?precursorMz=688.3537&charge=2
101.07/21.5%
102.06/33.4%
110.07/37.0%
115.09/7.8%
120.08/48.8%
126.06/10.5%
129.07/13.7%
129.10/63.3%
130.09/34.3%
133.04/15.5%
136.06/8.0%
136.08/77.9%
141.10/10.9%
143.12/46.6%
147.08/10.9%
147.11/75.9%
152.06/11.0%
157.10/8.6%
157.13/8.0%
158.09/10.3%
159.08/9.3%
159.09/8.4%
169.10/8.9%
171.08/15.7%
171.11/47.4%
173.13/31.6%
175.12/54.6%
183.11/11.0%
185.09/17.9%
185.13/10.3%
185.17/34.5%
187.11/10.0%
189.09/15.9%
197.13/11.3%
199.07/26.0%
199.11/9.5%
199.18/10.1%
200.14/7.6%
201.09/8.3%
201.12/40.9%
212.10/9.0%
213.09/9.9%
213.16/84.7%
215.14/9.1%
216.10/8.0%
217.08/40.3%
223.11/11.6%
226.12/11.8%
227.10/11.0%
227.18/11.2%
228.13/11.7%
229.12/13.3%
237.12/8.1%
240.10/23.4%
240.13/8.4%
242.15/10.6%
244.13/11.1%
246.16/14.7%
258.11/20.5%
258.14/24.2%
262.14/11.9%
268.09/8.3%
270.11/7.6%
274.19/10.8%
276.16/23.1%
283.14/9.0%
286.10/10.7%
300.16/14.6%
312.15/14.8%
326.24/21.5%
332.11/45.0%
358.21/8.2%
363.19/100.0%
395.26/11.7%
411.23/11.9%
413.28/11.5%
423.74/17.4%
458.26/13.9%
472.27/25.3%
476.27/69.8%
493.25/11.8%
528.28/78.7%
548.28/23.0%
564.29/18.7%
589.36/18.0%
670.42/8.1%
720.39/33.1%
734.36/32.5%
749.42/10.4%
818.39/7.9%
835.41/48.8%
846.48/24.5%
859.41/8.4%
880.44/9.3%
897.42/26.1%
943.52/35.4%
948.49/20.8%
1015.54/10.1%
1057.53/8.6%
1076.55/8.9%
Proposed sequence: AVEQLN(deam)GVAFNGR
Match confidence: 0.99
Other contenders: none close
Mods: deamidation on N6
Molecular formula: C59H94N18O20
Theoretical neutral mass: 1374.6892 Da
Precursor error: +2.7 ppm
Matched intensity: 20%
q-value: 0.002
Organism: Caenorhabditis elegans
Fragment matches: 101.07 imm(Q) | 102.06 imm(E) | 120.08 imm(F) | 143.12 a_2 | 158.09 y_1-NH3 | 171.11 b_2 | 175.12 y_1 | 300.16 b_3 | 493.25 y_4 | 564.29 y_5 | 720.39 y_7 | 818.39 y_8-NH3 | 835.41 y_8 | 948.49 y_9 | 1076.55 y_10

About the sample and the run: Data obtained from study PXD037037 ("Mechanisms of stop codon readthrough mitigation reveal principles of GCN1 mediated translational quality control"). Species in the dataset: Caenorhabditis elegans and Homo sapiens. The enzyme used for digestion was trypsin. Data were collected with HCD fragmentation on Q Exactive HF.